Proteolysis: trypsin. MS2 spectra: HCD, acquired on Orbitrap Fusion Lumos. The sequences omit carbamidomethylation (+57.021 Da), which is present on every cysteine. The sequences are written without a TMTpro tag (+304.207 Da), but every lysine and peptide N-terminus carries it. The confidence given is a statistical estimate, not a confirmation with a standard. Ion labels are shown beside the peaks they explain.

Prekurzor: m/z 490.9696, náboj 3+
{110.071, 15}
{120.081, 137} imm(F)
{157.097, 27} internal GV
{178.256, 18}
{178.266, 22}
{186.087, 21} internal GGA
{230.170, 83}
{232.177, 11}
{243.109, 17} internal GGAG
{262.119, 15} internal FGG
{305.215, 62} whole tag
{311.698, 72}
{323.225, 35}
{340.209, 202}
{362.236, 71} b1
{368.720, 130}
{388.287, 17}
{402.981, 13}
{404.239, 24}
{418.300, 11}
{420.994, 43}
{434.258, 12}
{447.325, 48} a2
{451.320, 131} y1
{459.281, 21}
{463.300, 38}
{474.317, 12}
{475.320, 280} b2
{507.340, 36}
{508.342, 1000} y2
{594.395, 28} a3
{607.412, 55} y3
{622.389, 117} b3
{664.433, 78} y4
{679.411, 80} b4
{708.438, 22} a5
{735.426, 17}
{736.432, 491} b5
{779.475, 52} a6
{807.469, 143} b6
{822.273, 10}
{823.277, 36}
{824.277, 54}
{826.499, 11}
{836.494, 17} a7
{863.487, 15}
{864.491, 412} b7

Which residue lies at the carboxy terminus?
Lysine (K).

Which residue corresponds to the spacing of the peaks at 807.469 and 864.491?
For a gap of 57.022, the match is glycine (G), with residue mass 57.021.

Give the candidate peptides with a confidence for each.
GLFGGAGVGK (99%)

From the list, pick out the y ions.
y1, y2, y3 and y4.

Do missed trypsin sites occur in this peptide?
Missed cleavages: none.

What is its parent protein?
ATP synthase F(1) complex catalytic subunit beta, mitochondrial (Atp5f1b, P56480), residues 203 to 212.

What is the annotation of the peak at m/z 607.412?
m/z 607.412 is y3: the last 3 residues (VGK), charge 1+.